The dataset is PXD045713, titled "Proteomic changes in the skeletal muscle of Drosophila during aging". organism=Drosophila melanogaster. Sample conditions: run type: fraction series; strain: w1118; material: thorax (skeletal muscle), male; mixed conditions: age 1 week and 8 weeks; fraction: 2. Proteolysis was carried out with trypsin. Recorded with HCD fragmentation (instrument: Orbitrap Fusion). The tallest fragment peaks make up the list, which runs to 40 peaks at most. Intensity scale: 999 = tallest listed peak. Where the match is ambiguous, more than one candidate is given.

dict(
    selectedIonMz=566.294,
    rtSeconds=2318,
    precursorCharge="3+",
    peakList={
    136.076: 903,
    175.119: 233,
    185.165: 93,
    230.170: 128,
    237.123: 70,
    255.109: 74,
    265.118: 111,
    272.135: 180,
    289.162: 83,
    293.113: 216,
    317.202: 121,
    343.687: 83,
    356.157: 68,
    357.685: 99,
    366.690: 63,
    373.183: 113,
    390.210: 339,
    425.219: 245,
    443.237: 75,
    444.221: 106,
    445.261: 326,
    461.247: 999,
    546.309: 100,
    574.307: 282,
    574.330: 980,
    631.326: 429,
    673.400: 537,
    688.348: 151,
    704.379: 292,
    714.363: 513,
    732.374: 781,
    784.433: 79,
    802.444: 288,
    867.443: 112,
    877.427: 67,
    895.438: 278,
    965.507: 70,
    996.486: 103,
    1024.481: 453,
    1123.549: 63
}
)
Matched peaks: y4+ at 461.247 | y5+ at 574.330 | imm(Y) at 136.076 | b5+ at 732.374 | y6+ at 673.400 | b5-H2O+ at 714.363 | b7+ at 1024.481 | b4+ at 631.326 | y3+ at 390.210 | b2+ at 445.261 | a5+ at 704.379 | y7+ at 802.444 | b3+ at 574.307 | b6+ at 895.438 | y1+ at 175.119 | internal YE at 293.113 | y2-NH3+ at 272.135 | cleaved tag at 230.170 | b1+ at 317.202 | y3-NH3+ at 373.183 | a6+ at 867.443 | internal TY at 265.118 | y4-NH3+ at 444.221 | a7+ at 996.486 | a3+ at 546.309 | y2+ at 289.162 | y7-H2O+ at 784.433 | y4-H2O+ at 443.237 | y8+ at 965.507 | internal TY-CO at 237.123 | b6-H2O+ at 877.427 | b8+ at 1123.549
What it could be:
- (+229.16)-SQEGTYEVIATNR (prob. 99%)
Monoisotopic mass: 1695.8631 Da; Backbone bonds with an ion: 12 of 12; Protein match: Titin (sls, Q9I7U4); Residues: 16696-16708; Precursor neutral mass: 1695.860 Da; Order taken from the database: none